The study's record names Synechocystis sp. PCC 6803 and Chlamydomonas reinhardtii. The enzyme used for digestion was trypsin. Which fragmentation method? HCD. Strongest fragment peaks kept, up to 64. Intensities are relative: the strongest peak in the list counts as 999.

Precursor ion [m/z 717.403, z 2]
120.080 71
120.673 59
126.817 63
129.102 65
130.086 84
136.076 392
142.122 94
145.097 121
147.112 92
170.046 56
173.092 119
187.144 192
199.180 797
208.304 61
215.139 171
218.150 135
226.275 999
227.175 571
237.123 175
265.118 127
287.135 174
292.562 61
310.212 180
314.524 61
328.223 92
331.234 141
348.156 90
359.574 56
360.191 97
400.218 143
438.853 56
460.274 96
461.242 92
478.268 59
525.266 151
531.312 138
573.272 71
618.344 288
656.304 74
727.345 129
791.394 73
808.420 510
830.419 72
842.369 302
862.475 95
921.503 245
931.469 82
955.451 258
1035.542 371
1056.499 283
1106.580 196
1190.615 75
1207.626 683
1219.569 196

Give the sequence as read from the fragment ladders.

Converting the precursor at m/z 717.403 (2+) to neutral mass gives 1432.791 Da.

Here is the y series, read from the C-terminus and starting from water plus a proton (19.018):
y1 147.112: +128.094 = K
y2 218.150: +71.038 = A
y3 331.234: +113.084 = L/I
y4 460.274: +129.040 = E
y5 531.312: +71.038 = A
y6 618.344: +87.032 = S
y7 808.420: +190.076 = W(+3.99)
y8 921.503: +113.083 = L/I
y9 1035.542: +114.039 = N
y10 1106.580: +71.038 = A
y11 1207.626: +101.046 = T
From the final y ion to the full peptide (MH+): 226.17 = possibly L/I + L/I

b ladder from the N-terminus, baseline proton = 1.007:
b2 227.175: +226.168 = possibly L/I + L/I
b3 328.223: +101.048 = T

These singly charged ions give only part of the sequence: {226.168}TANLW[+3.9949]SAELAK. Any L could be I.

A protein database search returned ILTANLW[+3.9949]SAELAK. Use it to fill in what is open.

The gap of 226.168 is IL, calculated 226.168.
Calculated mass 1432.793 Da; observed 1432.791 Da.

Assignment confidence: fairly confident
Fragment annotation: y1-H2O at 129.102, y1-NH3 at 130.086, int. TA-CO at 145.097, y1 at 147.112, int. TA at 173.092, int. LT-CO at 187.144, a2 at 199.180, int. LT at 215.139, y2 at 218.150, b2 at 227.175, int. TAN at 287.135, b3-H2O at 310.212, b3 at 328.223, y3 at 331.234, int. LTAN at 400.218, y4 at 460.274, y5 at 531.312, y6 at 618.344, y7-NH3 at 791.394, y7 at 808.420, y8 at 921.503, y9 at 1035.542, y10 at 1106.580, y11-NH3 at 1190.615, y11 at 1207.626